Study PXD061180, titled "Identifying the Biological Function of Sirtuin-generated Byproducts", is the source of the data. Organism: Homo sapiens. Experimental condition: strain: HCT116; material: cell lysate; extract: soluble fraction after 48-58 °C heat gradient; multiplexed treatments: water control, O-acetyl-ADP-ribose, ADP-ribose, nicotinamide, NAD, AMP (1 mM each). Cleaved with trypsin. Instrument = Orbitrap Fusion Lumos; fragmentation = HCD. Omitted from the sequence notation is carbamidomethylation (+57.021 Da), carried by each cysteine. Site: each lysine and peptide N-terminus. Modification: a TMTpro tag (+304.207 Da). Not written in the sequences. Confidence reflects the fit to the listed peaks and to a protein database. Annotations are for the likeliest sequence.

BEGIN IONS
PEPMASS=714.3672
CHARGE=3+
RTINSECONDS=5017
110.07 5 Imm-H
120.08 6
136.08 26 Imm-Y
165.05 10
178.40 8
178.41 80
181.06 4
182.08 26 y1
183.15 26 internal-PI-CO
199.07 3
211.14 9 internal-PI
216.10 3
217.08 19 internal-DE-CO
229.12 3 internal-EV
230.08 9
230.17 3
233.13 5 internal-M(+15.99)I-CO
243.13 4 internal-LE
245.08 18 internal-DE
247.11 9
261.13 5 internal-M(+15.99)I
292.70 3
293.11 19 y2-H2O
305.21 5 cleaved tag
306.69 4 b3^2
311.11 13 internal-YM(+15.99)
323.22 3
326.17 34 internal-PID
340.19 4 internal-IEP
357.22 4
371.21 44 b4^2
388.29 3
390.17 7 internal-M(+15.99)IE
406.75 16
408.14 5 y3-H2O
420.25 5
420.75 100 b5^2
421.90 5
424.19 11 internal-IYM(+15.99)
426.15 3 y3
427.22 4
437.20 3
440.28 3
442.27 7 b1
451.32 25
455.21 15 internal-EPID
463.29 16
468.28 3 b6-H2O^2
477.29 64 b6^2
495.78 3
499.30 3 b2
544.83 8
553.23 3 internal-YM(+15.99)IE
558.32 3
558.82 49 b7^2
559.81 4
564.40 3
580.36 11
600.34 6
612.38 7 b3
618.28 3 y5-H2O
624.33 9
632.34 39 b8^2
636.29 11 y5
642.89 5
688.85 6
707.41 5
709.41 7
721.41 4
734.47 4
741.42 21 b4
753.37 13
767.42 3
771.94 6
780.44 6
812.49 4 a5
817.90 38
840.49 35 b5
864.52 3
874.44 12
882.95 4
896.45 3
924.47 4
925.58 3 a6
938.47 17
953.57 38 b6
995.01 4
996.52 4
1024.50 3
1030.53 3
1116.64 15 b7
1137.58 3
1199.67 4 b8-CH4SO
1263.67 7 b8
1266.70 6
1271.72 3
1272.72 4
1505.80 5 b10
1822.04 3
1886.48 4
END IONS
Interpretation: HGLEVIYM(+15.99)IEPIDEY
Estimated confidence: 99%
Calculated monoisotopic mass: 2140.0723 Da; Precursor error: +3.5 ppm; Explained intensity: 62%; Bonds covered: 11 of 14; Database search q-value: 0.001; Measured neutral mass: 2140.080 Da; Order not fixed by the main ion series: I9-E10, P11-I12, D13-E14